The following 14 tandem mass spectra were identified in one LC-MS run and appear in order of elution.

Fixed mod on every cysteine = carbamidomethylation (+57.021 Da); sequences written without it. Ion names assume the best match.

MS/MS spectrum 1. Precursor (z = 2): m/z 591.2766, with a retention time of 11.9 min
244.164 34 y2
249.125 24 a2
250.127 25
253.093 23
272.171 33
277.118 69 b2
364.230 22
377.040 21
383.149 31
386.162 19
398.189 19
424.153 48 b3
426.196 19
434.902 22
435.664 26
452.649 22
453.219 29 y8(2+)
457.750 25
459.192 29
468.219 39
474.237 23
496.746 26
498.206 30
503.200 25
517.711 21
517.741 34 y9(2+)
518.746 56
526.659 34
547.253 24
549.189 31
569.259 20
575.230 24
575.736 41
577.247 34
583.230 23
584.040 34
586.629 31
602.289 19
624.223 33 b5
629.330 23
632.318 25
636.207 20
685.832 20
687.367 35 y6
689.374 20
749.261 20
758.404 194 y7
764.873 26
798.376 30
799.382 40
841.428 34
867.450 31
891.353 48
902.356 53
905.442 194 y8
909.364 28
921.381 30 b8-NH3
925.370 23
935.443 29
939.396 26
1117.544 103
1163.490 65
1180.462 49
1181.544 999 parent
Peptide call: FEM[+15.9949]AENSIPK (0.99)

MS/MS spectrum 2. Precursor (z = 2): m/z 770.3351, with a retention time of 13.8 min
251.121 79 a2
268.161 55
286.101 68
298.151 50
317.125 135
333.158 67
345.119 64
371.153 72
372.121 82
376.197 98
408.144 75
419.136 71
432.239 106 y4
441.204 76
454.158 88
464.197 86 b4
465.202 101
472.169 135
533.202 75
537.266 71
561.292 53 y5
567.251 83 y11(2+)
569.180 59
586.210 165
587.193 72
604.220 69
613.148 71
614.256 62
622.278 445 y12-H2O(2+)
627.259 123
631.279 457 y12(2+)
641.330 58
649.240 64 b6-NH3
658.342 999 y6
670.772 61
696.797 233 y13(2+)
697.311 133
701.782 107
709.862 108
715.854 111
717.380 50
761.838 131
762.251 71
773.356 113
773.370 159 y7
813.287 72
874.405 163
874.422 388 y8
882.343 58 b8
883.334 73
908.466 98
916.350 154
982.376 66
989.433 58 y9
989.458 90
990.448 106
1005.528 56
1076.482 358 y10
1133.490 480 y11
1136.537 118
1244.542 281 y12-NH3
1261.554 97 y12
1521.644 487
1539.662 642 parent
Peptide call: FMQGSDTDPEDVAK (0.99)

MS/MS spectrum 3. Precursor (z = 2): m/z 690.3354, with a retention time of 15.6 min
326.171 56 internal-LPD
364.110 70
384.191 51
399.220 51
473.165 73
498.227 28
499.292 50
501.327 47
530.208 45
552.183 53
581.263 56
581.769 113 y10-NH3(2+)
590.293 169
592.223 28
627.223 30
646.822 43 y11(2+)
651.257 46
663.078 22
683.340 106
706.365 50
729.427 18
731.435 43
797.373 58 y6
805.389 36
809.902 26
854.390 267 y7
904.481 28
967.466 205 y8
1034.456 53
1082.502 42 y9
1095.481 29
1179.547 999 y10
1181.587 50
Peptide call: SLPDLGDEDYKK (0.99)

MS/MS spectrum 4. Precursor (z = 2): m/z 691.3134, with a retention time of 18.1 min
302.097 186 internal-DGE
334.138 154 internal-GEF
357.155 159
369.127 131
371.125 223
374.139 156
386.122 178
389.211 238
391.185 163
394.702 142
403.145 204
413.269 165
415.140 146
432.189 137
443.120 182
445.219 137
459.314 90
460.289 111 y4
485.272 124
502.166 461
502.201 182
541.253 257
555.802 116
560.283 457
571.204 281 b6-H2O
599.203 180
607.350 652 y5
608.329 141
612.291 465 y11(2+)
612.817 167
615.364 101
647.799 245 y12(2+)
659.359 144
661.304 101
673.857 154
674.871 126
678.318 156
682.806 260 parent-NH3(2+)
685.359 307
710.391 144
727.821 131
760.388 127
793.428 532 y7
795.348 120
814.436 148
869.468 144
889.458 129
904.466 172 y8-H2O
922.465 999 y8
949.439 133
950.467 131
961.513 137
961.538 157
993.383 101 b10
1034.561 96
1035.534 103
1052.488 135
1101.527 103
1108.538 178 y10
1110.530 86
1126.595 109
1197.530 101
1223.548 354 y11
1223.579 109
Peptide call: SADGEEGEFALTR (0.99)

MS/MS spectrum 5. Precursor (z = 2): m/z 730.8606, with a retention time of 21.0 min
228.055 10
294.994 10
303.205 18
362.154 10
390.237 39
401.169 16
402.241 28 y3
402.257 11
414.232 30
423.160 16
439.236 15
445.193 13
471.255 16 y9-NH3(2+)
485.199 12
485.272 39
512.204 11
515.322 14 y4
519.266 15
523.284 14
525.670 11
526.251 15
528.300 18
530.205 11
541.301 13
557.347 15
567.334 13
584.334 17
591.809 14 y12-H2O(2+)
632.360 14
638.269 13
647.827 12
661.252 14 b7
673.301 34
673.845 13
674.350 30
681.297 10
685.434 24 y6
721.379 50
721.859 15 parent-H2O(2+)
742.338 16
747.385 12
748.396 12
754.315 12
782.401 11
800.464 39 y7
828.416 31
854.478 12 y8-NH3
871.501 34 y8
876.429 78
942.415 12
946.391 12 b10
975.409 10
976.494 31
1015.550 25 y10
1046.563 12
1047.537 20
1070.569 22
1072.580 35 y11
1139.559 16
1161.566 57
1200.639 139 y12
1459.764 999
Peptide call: MEQGGSADGILQVR (0.99)

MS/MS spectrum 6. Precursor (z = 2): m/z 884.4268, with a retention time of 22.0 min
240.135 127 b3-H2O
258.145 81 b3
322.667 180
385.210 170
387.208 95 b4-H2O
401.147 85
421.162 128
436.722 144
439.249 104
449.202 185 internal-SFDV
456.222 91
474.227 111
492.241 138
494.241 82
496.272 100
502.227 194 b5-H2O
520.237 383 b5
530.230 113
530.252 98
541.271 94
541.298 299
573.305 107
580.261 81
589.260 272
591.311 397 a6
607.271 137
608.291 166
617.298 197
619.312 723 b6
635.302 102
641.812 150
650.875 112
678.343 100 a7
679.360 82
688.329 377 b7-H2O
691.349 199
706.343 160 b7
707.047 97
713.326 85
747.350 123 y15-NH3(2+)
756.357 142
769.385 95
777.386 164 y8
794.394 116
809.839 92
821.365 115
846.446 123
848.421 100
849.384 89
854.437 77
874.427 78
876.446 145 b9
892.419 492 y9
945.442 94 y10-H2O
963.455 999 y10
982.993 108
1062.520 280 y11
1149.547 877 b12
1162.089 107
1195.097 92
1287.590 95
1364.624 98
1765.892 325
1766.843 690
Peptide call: VASFDVSVADSANSGSVR (0.90)

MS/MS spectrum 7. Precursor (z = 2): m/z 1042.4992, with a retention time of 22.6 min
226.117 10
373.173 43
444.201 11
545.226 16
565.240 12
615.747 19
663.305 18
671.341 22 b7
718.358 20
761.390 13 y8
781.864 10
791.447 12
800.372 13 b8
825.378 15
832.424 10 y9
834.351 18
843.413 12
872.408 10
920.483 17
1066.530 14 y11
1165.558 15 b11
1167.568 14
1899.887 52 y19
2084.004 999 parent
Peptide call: ALAGDKDEAFFSASAAAQASR (0.90)

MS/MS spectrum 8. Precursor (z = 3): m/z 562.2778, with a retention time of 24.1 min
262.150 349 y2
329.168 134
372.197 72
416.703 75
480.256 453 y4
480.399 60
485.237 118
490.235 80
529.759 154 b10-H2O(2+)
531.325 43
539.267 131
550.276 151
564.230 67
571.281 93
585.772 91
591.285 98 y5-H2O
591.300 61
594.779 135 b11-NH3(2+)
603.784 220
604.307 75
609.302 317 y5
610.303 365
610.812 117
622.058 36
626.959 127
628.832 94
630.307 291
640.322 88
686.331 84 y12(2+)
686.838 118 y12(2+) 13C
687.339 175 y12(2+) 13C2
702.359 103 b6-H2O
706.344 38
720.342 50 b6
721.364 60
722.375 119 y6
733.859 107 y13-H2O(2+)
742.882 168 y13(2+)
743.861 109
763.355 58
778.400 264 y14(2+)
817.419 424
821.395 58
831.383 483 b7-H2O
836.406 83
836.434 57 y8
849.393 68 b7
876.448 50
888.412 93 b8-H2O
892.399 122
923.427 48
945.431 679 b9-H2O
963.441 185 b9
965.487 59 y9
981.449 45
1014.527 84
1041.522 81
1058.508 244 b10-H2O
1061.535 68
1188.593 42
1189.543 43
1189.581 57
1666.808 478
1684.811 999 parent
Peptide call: EAIDKYEGGLEAFSR (0.99)

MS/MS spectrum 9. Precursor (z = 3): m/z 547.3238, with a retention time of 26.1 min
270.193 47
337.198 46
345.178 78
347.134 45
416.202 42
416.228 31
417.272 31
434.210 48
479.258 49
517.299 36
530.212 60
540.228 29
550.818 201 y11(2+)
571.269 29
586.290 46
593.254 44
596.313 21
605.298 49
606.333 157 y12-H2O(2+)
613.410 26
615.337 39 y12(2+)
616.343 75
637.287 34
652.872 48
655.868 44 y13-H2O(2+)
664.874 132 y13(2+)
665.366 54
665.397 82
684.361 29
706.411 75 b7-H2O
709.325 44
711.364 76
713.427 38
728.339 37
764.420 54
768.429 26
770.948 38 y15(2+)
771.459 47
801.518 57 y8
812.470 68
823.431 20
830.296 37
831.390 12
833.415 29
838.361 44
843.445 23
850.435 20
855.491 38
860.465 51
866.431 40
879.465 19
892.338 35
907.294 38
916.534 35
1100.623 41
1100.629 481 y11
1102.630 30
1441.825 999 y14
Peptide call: VVIVEPSDTVLAAAKK (0.90)

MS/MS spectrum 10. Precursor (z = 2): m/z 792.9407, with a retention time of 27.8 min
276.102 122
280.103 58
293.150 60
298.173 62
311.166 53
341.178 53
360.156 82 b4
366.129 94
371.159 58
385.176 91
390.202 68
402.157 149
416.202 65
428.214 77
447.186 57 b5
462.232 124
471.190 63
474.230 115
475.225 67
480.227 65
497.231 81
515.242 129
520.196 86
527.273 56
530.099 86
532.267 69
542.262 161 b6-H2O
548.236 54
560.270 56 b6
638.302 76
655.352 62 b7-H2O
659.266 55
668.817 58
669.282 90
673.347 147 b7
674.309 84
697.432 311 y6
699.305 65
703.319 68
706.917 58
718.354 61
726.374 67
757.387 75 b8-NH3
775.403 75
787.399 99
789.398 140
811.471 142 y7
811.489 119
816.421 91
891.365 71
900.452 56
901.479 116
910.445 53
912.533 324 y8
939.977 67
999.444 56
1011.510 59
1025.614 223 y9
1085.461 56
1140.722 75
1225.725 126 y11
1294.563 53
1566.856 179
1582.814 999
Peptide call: SSANSIITNPNLVVR (0.90)

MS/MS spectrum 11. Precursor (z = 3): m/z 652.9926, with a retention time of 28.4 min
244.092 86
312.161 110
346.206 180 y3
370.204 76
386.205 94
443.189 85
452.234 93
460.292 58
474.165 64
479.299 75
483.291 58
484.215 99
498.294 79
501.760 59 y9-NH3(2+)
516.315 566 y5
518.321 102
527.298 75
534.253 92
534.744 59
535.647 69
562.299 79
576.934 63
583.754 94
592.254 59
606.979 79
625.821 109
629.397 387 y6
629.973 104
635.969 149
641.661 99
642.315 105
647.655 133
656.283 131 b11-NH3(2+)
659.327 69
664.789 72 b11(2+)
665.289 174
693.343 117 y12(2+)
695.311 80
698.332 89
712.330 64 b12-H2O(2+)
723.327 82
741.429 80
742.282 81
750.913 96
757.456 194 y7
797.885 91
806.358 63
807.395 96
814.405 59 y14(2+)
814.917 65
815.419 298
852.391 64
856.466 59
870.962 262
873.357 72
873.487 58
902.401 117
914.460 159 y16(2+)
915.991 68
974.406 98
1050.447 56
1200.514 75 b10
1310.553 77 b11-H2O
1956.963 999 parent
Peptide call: ESIELHDNFDQIGLAQK (0.99)

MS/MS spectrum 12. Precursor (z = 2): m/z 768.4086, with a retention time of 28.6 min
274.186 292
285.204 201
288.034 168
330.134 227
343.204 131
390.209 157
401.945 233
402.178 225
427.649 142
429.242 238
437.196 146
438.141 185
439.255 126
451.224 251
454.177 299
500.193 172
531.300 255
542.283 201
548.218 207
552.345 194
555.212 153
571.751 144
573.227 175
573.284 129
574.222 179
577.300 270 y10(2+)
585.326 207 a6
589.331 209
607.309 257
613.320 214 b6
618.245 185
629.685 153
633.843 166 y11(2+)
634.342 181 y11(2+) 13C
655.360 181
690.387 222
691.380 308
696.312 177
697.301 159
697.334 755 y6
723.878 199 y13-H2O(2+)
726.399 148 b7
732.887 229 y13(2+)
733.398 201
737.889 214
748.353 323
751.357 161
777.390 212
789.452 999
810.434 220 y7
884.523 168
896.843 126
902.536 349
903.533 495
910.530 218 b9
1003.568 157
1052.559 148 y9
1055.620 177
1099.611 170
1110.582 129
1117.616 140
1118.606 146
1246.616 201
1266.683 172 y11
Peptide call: APTLTEILAHDQAR (0.99)

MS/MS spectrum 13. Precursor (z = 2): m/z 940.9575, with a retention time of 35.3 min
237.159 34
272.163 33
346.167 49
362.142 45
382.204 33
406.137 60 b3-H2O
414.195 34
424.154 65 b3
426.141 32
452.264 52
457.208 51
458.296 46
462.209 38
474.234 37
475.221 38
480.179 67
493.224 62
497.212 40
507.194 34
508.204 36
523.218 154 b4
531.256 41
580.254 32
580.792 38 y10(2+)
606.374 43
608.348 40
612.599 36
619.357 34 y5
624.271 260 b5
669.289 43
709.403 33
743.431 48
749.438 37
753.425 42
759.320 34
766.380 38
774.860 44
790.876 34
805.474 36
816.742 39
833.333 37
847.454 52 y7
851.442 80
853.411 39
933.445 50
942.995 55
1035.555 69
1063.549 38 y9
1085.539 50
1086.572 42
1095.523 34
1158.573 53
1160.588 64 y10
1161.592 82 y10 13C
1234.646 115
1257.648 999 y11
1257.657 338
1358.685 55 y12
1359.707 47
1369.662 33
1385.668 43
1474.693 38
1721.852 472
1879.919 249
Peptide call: EMYVTPPDTDIYAIPR (0.90)

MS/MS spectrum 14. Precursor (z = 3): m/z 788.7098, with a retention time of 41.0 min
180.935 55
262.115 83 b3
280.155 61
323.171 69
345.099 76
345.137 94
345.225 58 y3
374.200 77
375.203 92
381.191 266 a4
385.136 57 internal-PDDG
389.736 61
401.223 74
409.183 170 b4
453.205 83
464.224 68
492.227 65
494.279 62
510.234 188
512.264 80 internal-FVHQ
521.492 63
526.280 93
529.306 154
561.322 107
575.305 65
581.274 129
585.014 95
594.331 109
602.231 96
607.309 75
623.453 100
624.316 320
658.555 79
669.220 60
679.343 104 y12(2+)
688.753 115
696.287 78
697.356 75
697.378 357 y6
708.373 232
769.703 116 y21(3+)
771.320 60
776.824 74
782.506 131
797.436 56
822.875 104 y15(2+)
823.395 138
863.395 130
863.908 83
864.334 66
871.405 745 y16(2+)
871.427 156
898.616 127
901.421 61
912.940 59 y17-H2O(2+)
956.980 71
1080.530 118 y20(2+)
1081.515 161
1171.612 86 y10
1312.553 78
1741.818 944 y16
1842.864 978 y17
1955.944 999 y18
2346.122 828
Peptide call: GFGFITPDDGGEDLFVHQSGIR (0.90)

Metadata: Sample from Nicotiana benthamiana. The sample: material: leaf; treatment: TurboID-EYFP-p14 (bait); extract: streptavidin enrichment of biotinylated proteins; dose: 200 µM biotin; time: 40 h post-infiltration plus 6 h biotin; method: timsTOF Pro 2, DDA. The enzyme used for digestion was trypsin.